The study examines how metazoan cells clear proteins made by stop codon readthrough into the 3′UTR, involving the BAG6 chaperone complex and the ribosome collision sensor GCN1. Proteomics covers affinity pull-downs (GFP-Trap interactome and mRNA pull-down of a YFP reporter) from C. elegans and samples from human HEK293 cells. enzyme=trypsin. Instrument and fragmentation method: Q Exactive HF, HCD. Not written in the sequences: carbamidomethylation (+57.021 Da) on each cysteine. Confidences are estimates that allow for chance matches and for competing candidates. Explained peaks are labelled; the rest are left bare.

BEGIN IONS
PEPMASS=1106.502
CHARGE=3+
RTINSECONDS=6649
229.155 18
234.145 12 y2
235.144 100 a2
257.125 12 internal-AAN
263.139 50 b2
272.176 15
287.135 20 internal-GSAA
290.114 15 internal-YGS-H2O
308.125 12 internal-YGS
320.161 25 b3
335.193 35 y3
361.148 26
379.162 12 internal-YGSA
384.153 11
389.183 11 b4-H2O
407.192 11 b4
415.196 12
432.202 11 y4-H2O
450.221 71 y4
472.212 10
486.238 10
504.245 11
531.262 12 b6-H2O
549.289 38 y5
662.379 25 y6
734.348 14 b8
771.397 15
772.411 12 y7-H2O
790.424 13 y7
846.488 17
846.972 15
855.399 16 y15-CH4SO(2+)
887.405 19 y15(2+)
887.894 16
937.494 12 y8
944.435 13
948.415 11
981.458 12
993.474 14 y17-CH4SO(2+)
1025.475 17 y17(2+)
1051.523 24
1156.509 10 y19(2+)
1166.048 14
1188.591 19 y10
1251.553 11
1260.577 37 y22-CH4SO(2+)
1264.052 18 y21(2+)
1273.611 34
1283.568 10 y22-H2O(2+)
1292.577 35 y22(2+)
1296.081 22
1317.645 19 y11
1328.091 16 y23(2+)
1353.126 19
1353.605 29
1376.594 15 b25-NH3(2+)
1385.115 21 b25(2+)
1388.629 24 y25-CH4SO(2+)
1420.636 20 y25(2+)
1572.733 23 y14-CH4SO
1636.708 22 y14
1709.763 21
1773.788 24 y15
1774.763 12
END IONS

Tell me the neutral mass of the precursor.
Evaluating 3 × (m/z − 1.00728) gives 3316.484 Da.

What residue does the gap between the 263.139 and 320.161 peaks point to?
Spacing 57.022 -> glycine (G), residue mass 57.021.

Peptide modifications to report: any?
Yes, the peptide has oxidation on M18.

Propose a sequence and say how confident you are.
VYGSAANAGSQFDYIHGM[Oxidation]DEHNFQLVDTSK - near certain